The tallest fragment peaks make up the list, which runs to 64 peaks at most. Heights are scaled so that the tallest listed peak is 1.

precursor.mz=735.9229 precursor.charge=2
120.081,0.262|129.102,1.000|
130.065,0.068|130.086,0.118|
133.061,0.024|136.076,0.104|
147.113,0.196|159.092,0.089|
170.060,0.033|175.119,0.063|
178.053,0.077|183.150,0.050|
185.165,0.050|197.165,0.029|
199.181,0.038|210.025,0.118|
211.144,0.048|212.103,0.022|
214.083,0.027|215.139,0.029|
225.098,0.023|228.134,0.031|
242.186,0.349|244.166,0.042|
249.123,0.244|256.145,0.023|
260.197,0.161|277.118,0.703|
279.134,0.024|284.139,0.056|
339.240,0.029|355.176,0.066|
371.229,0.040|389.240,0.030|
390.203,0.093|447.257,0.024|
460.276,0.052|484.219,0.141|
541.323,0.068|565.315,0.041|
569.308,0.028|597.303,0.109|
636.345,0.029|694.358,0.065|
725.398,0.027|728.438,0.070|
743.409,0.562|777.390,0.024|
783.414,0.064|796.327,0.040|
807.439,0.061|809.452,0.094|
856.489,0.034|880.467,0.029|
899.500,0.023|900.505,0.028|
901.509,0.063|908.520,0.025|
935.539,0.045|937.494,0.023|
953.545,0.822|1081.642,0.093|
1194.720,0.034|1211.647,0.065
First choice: FELKPIPWAELK 0.99
Molecular formula: C73H111N15O17; Calculated monoisotopic mass: 1469.8282 Da; Matched intensity: 81%; Backbone bonds with an ion: 9 of 11; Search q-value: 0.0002; Protein match: NACHT, LRR and PYD domains-containing protein 9 (NLRP9, Q7RTR0); Position in protein: 37-48; Organism: Homo sapiens; Order taken from the database: F1-E2, P7-W8
Fragment annotation: Imm-F = 120.081, y1-H2O = 129.102, y1-NH3 = 130.086, y1 = 147.113, Imm-W = 159.092, internal-PI-CO = 183.150, internal-PI = 211.144, y2-H2O = 242.186, a2 = 249.123, internal-PW-CO = 256.145, y2 = 260.197, b2 = 277.118, internal-PW = 284.139, internal-LKP = 339.240, internal-PWA = 355.176, y3-H2O = 371.229, y3 = 389.240, b3 = 390.203, y4 = 460.276, internal-PWAE = 484.219, y9²⁺ = 541.323, internal-PIPWA = 565.315, internal-PWAEL = 597.303, internal-PIPWAE = 694.358, y6-H2O = 725.398, b6 = 728.438, y6 = 743.409, y7 = 856.489, y8-H2O = 935.539, y8 = 953.545, y9 = 1081.642, y10 = 1194.720, b10 = 1211.647

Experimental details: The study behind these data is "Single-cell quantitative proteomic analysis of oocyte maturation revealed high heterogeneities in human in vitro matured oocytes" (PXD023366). Sample origin: Homo sapiens. Sample conditions: material: oocyte (single cell); time: metaphase II; treatment: in vitro maturation. The digestion used trypsin. Measured on Q Exactive HF (HCD).